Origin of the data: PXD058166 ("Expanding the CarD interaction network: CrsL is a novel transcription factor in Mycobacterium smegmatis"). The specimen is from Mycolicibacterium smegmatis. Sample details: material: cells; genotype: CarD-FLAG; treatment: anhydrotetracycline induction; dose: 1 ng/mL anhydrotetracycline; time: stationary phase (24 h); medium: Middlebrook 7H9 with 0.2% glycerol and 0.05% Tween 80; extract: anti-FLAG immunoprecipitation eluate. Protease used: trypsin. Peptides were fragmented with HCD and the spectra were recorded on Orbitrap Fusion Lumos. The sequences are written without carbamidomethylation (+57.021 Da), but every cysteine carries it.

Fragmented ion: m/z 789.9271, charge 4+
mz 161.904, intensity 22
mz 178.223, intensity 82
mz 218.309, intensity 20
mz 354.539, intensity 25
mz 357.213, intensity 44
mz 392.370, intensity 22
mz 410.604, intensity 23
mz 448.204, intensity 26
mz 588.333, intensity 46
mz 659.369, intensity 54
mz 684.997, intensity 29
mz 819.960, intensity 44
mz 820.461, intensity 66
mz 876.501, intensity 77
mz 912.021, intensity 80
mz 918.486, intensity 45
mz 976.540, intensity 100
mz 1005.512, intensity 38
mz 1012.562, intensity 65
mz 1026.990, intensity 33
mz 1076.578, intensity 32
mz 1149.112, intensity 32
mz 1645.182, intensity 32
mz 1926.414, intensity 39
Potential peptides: {"VKEPKPSKLDLFNAALAEAESGTTAAATTPK": "90%"}
PTMs: none
Elemental formula: C139H230N36O47
Error: +2.5 ppm
Bonds covered: 9 of 30
Precursor neutral mass: 3155.679 Da
Marked peaks:
- b18²⁺, 976.540
- b17²⁺, 912.021
- b16²⁺, 876.501
- b15²⁺ isotope, 820.461
- y7, 659.369
- y6, 588.333
- y10, 918.486
- b15²⁺, 819.960
- b3, 357.213
- y11, 1005.512
- b20²⁺, 1076.578